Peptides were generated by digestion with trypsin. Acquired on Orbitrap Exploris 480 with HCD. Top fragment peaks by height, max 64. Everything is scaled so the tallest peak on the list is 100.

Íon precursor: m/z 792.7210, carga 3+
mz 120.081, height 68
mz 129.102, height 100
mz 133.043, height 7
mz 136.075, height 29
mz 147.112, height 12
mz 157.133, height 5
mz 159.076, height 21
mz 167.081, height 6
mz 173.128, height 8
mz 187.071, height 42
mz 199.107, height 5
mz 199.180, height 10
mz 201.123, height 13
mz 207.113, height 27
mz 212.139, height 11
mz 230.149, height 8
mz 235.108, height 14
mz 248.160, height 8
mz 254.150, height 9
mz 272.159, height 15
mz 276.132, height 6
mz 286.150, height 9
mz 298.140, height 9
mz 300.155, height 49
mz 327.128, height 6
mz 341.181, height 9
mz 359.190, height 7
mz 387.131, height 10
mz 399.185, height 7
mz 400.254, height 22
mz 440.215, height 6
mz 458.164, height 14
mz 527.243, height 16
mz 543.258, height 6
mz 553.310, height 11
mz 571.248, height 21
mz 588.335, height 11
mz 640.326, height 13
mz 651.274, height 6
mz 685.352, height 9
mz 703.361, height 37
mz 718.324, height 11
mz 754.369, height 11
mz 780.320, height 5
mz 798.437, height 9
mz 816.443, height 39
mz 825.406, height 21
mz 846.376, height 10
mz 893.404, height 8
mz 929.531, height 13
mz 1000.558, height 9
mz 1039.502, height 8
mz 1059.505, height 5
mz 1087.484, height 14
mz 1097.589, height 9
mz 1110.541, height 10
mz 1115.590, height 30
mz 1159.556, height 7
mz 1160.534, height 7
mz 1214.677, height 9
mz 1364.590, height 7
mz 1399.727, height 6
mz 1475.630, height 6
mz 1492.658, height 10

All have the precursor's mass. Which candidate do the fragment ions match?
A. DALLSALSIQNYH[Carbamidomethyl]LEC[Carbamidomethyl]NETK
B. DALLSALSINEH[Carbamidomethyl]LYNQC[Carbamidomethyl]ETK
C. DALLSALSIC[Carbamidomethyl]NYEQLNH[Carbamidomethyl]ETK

Final answer: A, DALLSALSIQNYH[Carbamidomethyl]LEC[Carbamidomethyl]NETK. Matched ions (b and y): 10 for A, 5 for B and 6 for C.

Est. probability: 90%
Interpreted peaks:
y(1)+: 147.112
y(2)+: 248.160
y(5)+: 651.274
y(6)+: 780.320
y(7)+: 893.404
y(8)+: 1087.484
y(10)+: 1364.590
y(11)+: 1492.658
b(2)+: 187.071
b(3)+: 300.155
y(1)-H2O+: 129.102
y(2)-H2O+: 230.149
y(3)-H2O+: 359.190
y(11)-NH3+: 1475.630
a(2)+: 159.076
a(3)+: 272.159
imm(C(cam)): 133.043
imm(Y): 136.075